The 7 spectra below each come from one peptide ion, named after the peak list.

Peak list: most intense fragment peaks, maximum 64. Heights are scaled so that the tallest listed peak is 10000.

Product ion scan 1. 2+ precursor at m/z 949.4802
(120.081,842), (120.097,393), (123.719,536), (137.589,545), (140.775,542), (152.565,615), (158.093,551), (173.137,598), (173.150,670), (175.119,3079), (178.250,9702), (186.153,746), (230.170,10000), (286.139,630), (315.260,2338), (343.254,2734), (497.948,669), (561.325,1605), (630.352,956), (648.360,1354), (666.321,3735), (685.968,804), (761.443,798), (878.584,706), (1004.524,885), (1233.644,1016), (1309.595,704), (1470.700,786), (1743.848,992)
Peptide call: [TMT6plex]-IMSSIGEGIDFSQER, probability 0.99
Mods: a TMT 6/10/11-plex tag on the N-terminus
Chemical formula: C78[13C]4H133N20[15N]O28S
Matched intensity: 60%
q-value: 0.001
Neutral mass: 1896.946 Da
Peak identities: 230.170: intact tag, 666.321: y5, 175.119: y1, 343.254: b1, 315.260: a1, 561.325: b3, 648.360: b4, 630.352: b4-H2O, 1004.524: b8, 120.081: imm(F), 761.443: b5, 286.139: GID internal, 158.093: y1-NH3

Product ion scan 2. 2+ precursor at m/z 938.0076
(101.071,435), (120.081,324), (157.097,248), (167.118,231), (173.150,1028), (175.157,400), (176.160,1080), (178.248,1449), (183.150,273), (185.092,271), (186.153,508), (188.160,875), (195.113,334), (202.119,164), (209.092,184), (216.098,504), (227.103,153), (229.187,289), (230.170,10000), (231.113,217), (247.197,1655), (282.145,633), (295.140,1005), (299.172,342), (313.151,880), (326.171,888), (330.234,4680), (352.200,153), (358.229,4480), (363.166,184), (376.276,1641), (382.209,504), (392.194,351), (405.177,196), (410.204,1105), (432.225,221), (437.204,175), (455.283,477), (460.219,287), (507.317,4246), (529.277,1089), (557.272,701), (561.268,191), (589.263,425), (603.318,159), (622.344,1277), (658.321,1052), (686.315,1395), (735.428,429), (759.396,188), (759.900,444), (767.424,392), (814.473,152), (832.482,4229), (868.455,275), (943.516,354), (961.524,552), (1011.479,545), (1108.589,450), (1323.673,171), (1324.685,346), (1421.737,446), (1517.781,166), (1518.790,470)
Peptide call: [TMT6plex]-QPPSQFEPLDMK[TMT6plex], probability 0.99
Mods: a TMT 6/10/11-plex tag on the N-terminus and a TMT 6/10/11-plex tag on K12
Chemical formula: C79[13C]8H137N17[15N]2O24S
Matched intensity: 75%
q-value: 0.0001
Neutral mass: 1874.001 Da
Peak identities: 230.170: intact tag, 330.234: a1, 358.229: b1, 507.317: y2, 832.482: y5, 376.276: y1, 686.315: PPSQFE internal, 622.344: y3, 410.204: PPSQ internal, 295.140: PSQ-H2O internal, 326.171: PLD internal, 313.151: PSQ internal, 557.272: PPSQF internal, 282.145: PPS internal, 961.524: y6, 216.098: SQ internal, 455.283: b2, 1108.589: y7, 101.071: imm(Q), 735.428: y4, 589.263: PSQFE internal, 767.424: b5, 943.516: y6-H2O, 195.113: PP internal, 120.081: imm(F), 460.219: PSQF internal, 185.092: PS internal, 157.097: PS-CO internal, 167.118: PP-CO internal, 405.177: QFE internal, 759.396: y11++, 209.092: EP-H2O internal, 363.166: SQF internal, 1323.673: y9, 1517.781: y11, 227.103: EP internal, 814.473: y5-H2O

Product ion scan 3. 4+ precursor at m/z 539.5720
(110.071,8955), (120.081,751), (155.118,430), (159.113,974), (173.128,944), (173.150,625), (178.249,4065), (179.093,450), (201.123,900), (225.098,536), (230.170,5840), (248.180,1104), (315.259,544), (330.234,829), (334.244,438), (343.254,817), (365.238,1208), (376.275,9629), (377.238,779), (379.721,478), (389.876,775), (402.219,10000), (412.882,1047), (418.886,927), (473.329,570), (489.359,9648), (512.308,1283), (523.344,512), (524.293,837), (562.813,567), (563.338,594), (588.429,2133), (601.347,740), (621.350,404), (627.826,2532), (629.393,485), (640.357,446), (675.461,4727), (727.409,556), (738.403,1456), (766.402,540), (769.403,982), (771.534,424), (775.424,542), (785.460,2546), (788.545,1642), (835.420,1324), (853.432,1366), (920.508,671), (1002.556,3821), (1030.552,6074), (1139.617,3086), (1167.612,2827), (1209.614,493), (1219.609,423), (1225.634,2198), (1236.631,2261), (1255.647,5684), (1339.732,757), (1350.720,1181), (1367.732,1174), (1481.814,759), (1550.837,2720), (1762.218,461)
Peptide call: [TMT6plex]-GDVREPFHSILSVLK[TMT6plex], probability 0.99
Mods: a TMT 6/10/11-plex tag on the N-terminus and a TMT 6/10/11-plex tag on K15
Chemical formula: C93[13C]8H165N23[15N]2O26
Matched intensity: 66%
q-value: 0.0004
Neutral mass: 2154.259 Da
Peak identities: 402.219: b2, 489.359: y2, 376.275: y1, 110.071: imm(H), 1030.552: b7, 230.170: intact tag, 675.461: y4, 1002.556: a7, 1139.617: a8, 1167.612: b8, 627.826: b9++, 1236.631: b9-H2O, 588.429: y3, 788.545: y5, 1367.732: b10, 769.403: b5-NH3, 173.128: SI-CO internal, 418.886: b9+++, 201.123: SI internal, 389.876: b8+++, 1339.732: a10, 120.081: imm(F), 775.424: b12-H2O++, 225.098: HS internal, 640.357: b4-NH3

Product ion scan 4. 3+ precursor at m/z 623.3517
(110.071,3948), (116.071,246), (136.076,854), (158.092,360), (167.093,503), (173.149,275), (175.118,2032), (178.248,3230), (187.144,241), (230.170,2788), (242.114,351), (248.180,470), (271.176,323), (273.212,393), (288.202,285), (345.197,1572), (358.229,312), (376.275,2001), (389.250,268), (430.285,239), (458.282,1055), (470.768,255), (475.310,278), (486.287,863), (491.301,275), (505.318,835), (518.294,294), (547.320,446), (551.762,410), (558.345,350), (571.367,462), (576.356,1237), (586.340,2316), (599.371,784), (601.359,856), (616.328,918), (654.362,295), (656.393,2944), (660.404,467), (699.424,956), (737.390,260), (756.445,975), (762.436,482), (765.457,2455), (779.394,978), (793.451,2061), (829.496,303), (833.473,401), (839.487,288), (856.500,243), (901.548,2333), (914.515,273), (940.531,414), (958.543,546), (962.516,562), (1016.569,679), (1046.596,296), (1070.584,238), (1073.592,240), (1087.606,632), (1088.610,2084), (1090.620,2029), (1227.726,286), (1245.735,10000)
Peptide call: [TMT6plex]-QQLGHIEAWAEK[TMT6plex], probability 0.99
Mods: a TMT 6/10/11-plex tag on the N-terminus and a TMT 6/10/11-plex tag on K12
Chemical formula: C79[13C]8H136N20[15N]2O23
Matched intensity: 37%
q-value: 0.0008
Neutral mass: 1867.033 Da
Peak identities: 110.071: imm(H), 656.393: b4, 230.170: intact tag, 765.457: a5, 1088.610: b8-H2O, 793.451: b5, 376.275: y1, 576.356: y3, 486.287: b2, 505.318: y2, 599.371: b3, 962.516: y6, 762.436: y4, 833.473: y5, 558.345: y3-H2O, 358.229: b1, 518.294: b7++

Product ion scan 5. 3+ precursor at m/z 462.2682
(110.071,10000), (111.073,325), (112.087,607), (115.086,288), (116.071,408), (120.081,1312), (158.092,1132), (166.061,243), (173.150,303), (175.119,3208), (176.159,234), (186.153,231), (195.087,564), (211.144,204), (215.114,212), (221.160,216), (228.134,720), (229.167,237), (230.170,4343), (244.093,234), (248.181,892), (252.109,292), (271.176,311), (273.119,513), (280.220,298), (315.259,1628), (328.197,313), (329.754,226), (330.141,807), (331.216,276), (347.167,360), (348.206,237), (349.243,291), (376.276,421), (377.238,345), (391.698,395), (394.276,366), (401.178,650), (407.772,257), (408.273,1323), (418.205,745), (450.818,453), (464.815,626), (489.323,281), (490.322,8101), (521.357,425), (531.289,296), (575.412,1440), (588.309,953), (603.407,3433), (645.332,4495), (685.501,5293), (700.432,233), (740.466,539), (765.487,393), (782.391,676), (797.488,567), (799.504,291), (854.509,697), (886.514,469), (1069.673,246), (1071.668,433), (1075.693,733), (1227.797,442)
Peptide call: [TMT6plex]-LFIHGGLAGDR, probability 0.98
Mods: a TMT 6/10/11-plex tag on the N-terminus
Chemical formula: C60[13C]4H102N17[15N]O16
Matched intensity: 73%
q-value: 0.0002
Neutral mass: 1383.783 Da
Peak identities: 110.071: imm(H), 490.322: b2, 645.332: y7, 230.170: intact tag, 603.407: b3, 175.119: y1, 315.259: a1, 575.412: a3, 120.081: imm(F), 158.092: y1-NH3, 588.309: y6, 330.141: y3-NH3, 418.205: y4, 228.134: GGL internal, 854.509: b6, 782.391: y8, 401.178: y4-NH3, 112.087: imm(R-NH3), 797.488: b5, 195.087: HG internal, 740.466: b4, 273.119: y2-NH3, 391.698: y8++, 347.167: y3, 111.073: imm(H) isotope, 531.289: y5, 252.109: HGG internal, 244.093: AGD internal

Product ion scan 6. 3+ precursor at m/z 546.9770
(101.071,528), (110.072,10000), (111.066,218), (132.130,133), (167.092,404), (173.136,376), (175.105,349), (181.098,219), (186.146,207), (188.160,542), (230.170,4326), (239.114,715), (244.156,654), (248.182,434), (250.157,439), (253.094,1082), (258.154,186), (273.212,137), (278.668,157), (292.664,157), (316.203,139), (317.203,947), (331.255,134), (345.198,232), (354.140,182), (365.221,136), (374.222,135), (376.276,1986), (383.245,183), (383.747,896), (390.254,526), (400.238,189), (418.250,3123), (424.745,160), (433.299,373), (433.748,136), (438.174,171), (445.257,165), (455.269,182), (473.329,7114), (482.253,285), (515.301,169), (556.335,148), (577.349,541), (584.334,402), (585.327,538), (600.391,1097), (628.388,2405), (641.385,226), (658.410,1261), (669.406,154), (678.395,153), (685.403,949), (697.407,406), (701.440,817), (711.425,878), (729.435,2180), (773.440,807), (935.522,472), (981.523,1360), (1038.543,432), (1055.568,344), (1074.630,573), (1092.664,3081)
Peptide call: [TMT6plex]-STPLTHDGQPK[TMT6plex], probability 0.99
Mods: a TMT 6/10/11-plex tag on the N-terminus and a TMT 6/10/11-plex tag on K11
Chemical formula: C66[13C]8H121N17[15N]2O22
Matched intensity: 74%
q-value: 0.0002
Neutral mass: 1637.909 Da
Peak identities: 110.072: imm(H), 473.329: y2, 230.170: intact tag, 418.250: b2, 628.388: b4, 729.435: b5, 376.276: y1, 981.523: b7, 658.410: y4, 600.391: a4, 253.094: HD internal, 317.203: b1, 711.425: b5-H2O, 701.440: a5, 773.440: y5, 239.114: TH internal, 101.071: imm(Q), 390.254: a2, 1038.543: b8, 641.385: y4-NH3, 400.238: b2-H2O, 354.140: THD internal, 438.174: HDGQ internal, 515.301: b3, 424.745: b6-H2O++, 433.748: b6++

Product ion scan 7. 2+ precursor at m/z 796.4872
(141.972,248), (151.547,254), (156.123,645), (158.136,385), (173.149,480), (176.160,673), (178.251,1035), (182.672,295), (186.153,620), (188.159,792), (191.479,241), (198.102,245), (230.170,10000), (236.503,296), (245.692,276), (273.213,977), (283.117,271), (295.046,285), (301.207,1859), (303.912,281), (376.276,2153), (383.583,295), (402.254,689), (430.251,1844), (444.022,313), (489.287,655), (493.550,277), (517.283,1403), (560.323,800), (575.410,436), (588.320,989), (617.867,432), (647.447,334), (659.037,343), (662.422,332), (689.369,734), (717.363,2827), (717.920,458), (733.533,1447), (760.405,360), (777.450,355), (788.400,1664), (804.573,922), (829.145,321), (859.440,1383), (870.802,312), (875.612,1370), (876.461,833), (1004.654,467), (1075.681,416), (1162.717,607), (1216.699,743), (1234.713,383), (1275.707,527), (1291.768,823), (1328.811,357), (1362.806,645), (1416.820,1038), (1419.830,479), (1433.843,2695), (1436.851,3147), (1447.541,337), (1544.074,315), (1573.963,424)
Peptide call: [TMT6plex]-AESAEAAK[TMT6plex]K[TMT6plex], probability 0.99
Mods: a TMT 6/10/11-plex tag on the N-terminus, a TMT 6/10/11-plex tag on K8 and a TMT 6/10/11-plex tag on K9
Chemical formula: C61[13C]12H125N14[15N]3O21
Matched intensity: 61%
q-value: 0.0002
Neutral mass: 1590.960 Da
Peak identities: 230.170: intact tag, 717.363: b5, 376.276: y1, 301.207: b1, 430.251: b2, 788.400: b6, 733.533: y2, 517.283: b3, 859.440: b7, 875.612: y4, 588.320: b4, 273.213: a1, 804.573: y3, 1291.768: y8, 560.323: a4, 1216.699: b8, 689.369: a5, 402.254: a2, 489.287: a3, 1162.717: y7, 1004.654: y5, 1075.681: y6, 760.405: a6

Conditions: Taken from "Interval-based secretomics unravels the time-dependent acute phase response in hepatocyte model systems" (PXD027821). The sample under study is from Homo sapiens. Proteins were digested with trypsin. Instrument for these spectra: Q Exactive.